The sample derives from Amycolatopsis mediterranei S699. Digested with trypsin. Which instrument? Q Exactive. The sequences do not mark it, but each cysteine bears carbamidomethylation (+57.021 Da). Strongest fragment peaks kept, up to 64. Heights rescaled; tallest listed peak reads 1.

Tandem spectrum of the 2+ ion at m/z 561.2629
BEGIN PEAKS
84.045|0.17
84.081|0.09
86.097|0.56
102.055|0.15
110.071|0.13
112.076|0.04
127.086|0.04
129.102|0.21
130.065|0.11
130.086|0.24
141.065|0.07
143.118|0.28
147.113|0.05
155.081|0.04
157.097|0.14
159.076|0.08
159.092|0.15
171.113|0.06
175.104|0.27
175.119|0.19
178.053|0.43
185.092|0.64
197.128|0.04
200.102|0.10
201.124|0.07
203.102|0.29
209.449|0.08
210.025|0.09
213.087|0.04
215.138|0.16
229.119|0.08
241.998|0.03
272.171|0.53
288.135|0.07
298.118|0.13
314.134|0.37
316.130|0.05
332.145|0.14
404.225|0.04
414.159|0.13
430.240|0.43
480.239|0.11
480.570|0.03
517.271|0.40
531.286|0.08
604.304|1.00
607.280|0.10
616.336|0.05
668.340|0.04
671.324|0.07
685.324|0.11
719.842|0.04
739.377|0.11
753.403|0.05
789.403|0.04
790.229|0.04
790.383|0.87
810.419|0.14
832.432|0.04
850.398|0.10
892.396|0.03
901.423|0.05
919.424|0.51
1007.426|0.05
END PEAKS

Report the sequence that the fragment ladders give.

The precursor is at m/z 561.2629, its charge is 2+, and its neutral mass is 1120.511 Da.

Starting from water plus a proton (19.018), the y series reads from the C-terminus:
y1 175.119: +156.101 = R
y? 430.240: +255.121 = a gap (residues unknown)
y? 517.271: +87.031 = S
y? 604.304: +87.033 = S
y? 790.383: +186.079 = W
y? 919.424: +129.041 = E
Remainder from the last y ion to MH+: 202.09 = a gap consistent with A + M, or T + T

b series, read from the N-terminus, starting from a proton (1.007):
b2 203.102: +202.095 = a gap consistent with A + M, or T + T
b3 332.145: +129.043 = E

Reading, N- to C-terminus: (202.095 Da)EWSS(255.121 Da)R (unresolved stretches are given as masses).

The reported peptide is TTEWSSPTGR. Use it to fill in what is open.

Gap 202.095 -> TT (202.095)
Gap 255.121 -> PTG (255.122)
Its calculated mass is 1120.515 Da, and the precursor gives 1120.511.

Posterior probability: 99%
What each peak is: 84.05: Imm-E-18; 102.06: Imm-E; 141.07: internal TG-18; 159.08: internal TG; 159.09: Imm-W; 175.12: y1; 185.09: b2-18; 203.10: b2; 288.14: internal EW-28; 298.12: internal EW-18; 314.13: b3-18; 316.13: internal EW; 332.15: b3; 430.24: y4; 517.27: y5; 604.30: y6; 790.38: y7; 901.42: y8-18; 919.42: y8